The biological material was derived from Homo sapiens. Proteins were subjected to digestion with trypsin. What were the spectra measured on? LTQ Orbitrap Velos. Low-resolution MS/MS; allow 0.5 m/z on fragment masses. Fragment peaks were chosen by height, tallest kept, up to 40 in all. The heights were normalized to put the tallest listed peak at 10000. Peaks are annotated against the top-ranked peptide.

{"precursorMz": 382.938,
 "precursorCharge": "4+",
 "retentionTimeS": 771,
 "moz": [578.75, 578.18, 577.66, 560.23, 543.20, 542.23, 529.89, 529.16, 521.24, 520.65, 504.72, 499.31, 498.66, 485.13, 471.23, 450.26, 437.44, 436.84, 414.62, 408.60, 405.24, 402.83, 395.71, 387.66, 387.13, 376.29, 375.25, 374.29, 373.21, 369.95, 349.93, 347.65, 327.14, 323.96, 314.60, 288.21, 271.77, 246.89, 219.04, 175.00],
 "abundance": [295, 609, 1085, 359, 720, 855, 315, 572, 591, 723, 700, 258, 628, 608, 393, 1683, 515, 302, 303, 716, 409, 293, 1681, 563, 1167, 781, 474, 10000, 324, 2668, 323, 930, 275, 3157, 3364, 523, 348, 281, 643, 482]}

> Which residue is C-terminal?
The residue is arginine (R).

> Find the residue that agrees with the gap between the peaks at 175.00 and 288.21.
Gap of 113.21 observed, consistent with residue mass 113.08 for leucine or isoleucine (L/I).

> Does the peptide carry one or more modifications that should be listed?
The answer is no.

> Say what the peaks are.
y1 = 175.00; y2 = 288.21; b8+++ = 323.96; b2 = 327.14; b9+++ = 347.65; y7-H2O++ = 369.95; b6++ = 387.13; y11-H2O+++ = 395.71; b4 = 521.24; y5-H2O = 542.23; y5 = 560.23; b10++ = 577.66

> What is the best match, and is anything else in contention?
YYHGDHPVANSLR 99%

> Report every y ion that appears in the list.
y1, y2 and y5.